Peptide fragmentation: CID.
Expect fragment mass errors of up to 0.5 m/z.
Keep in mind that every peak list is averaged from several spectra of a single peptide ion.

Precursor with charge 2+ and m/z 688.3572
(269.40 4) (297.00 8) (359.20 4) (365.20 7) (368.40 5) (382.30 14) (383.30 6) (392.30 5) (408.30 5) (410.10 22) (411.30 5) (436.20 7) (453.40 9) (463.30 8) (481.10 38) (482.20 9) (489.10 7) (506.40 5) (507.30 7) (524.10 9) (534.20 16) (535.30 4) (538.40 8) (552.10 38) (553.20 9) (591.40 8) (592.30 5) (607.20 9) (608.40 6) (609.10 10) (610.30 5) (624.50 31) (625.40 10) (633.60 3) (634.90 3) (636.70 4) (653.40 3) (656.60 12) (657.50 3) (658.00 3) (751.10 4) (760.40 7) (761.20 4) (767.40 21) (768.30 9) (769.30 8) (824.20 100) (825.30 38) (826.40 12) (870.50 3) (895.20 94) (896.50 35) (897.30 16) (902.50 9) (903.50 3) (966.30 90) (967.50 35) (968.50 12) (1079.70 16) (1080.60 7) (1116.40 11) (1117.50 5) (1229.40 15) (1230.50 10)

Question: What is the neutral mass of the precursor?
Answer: With 1.00728 as the proton mass, (m/z − 1.00728) × 2 = 1374.700 Da.

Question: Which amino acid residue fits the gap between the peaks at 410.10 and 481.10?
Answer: Gap: 71.00 | Match: alanine (A) | Residue mass: 71.04

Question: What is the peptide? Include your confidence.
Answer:
#1 AGPALAAGC[Carbamidomethyl]TM[Oxidation]VLK (prob. 0.99)

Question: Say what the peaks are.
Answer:
359.20 y3
607.20 y5
767.40 y6
824.20 y7
895.20 y8
966.30 y9
624.50 y12^2+
297.00 b4
410.10 b5
481.10 b6
552.10 b7
609.10 b8
1116.40 b12
1229.40 b13
489.10 y4-NH3
534.20 b7-H2O
751.10 b9-H2O
411.30 b5 M+1
482.20 b6 M+1
535.30 b7-H2O M+1
553.20 b7 M+1
768.30 y6 M+1
825.30 y7 M+1
1117.50 b12 M+1

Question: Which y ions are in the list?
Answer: y3, y5, y6, y7, y8, y9 and y12.

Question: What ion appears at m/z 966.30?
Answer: At m/z 966.30 the ion is y9, which denotes the last 9 residues (AAGCTMVLK), charge 1+.

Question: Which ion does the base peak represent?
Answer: m/z 824.20 is identified as y7, representing the last 7 residues (GCTMVLK), charge 1+.

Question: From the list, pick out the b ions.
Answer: b4, b5, b6, b7, b8, b12 and b13.